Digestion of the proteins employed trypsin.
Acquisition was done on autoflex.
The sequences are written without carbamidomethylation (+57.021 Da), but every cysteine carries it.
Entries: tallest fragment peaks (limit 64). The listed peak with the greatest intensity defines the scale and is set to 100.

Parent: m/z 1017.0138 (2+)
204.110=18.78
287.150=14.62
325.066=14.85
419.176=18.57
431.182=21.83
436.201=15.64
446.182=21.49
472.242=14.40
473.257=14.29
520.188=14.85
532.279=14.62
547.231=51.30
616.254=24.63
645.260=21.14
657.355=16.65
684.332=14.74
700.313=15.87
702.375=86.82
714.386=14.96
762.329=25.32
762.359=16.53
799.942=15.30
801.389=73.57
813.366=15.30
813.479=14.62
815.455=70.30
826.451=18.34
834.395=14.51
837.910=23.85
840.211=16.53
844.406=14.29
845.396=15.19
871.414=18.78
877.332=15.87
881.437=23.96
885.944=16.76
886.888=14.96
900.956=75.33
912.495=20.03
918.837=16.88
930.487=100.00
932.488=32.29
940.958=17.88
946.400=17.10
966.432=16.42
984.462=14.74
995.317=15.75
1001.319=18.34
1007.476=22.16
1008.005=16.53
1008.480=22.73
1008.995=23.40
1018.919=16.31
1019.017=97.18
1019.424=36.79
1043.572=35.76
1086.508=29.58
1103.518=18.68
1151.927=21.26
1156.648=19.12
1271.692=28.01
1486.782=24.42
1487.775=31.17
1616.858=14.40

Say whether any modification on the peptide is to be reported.
No, none.

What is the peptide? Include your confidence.
TMWQSQDLLDLGLEDLR (very likely)

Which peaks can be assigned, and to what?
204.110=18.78 unknown
287.150=14.62 unknown
325.066=14.85 unknown
419.176=18.57 b3
431.182=21.83 unknown
436.201=15.64 unknown
446.182=21.49 MWQ internal
472.242=14.40 unknown
473.257=14.29 unknown
520.188=14.85 unknown
532.279=14.62 y4
547.231=51.30 b4
616.254=24.63 b5-H2O
645.260=21.14 unknown
657.355=16.65 unknown
684.332=14.74 unknown
700.313=15.87 unknown
702.375=86.82 y6
714.386=14.96 unknown
762.329=25.32 b6
762.359=16.53 unknown
799.942=15.30 unknown
801.389=73.57 unknown
813.366=15.30 unknown
813.479=14.62 unknown
815.455=70.30 y7
826.451=18.34 unknown
834.395=14.51 unknown
837.910=23.85 unknown
840.211=16.53 unknown
844.406=14.29 unknown
845.396=15.19 unknown
871.414=18.78 unknown
877.332=15.87 unknown
881.437=23.96 unknown
885.944=16.76 unknown
886.888=14.96 unknown
900.956=75.33 y15²⁺
912.495=20.03 y8-H2O
918.837=16.88 unknown
930.487=100.00 y8
932.488=32.29 unknown
940.958=17.88 unknown
946.400=17.10 unknown
966.432=16.42 unknown
984.462=14.74 unknown
995.317=15.75 unknown
1001.319=18.34 unknown
1007.476=22.16 unknown
1008.005=16.53 parent-H2O²⁺
1008.480=22.73 parent-NH3²⁺
1008.995=23.40 unknown
1018.919=16.31 unknown
1019.017=97.18 unknown
1019.424=36.79 unknown
1043.572=35.76 y9
1086.508=29.58 b9-NH3
1103.518=18.68 b9
1151.927=21.26 unknown
1156.648=19.12 y10
1271.692=28.01 y11
1486.782=24.42 y13
1487.775=31.17 y13 M+1
1616.858=14.40 unknown

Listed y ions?
y4, y6, y7, y8, y9, y10, y11, y13 and y15.